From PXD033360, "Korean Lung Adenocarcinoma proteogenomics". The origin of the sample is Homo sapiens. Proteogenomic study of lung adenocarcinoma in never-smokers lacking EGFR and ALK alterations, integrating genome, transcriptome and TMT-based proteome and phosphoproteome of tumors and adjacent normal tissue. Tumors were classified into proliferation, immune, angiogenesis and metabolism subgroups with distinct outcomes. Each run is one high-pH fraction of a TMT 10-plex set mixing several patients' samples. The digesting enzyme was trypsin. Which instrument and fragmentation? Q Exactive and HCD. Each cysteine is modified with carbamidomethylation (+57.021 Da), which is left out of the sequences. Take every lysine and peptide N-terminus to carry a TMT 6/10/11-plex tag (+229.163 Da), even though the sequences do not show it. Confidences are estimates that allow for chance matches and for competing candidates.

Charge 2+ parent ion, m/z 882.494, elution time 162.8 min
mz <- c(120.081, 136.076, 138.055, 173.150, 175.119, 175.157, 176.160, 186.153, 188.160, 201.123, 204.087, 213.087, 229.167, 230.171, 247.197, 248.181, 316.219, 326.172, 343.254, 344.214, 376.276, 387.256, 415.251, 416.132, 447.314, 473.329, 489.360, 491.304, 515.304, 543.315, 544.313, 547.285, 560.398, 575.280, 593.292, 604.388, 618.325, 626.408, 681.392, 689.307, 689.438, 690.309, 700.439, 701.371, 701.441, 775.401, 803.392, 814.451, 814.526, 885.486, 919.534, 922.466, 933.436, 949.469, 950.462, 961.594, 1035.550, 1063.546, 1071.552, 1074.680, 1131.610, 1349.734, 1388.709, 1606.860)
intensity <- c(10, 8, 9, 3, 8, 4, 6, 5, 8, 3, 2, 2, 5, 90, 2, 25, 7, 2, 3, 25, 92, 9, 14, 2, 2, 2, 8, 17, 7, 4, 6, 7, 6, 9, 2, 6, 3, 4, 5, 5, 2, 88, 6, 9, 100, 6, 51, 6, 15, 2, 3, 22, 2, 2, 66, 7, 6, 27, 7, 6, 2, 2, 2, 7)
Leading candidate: NACDLFIPLDK
Match confidence: confident
Elemental formula: C74[13C]8H132N16[15N]2O22S
Calculated mass: 1762.9693 Da
Explained intensity: 78%
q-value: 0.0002
Taxon: Homo sapiens
Observed mass: 1762.973 Da
Annotation:
y1	376.276
y2	491.304
y3	604.388
y4	701.441
y5	814.526
y6	961.594
y7	1074.680
y9	1349.734
b1	344.214
b2	415.251
b3	575.280
b4	690.309
b5	803.392
b6	950.462
b7	1063.546
b10	1388.709
b6-NH3	933.436
a1	316.219
a2	387.256
a3	547.285
a5	775.401
a6	922.466
a7	1035.550
int. PLD	326.172
immonium F	120.081
intact tag	230.171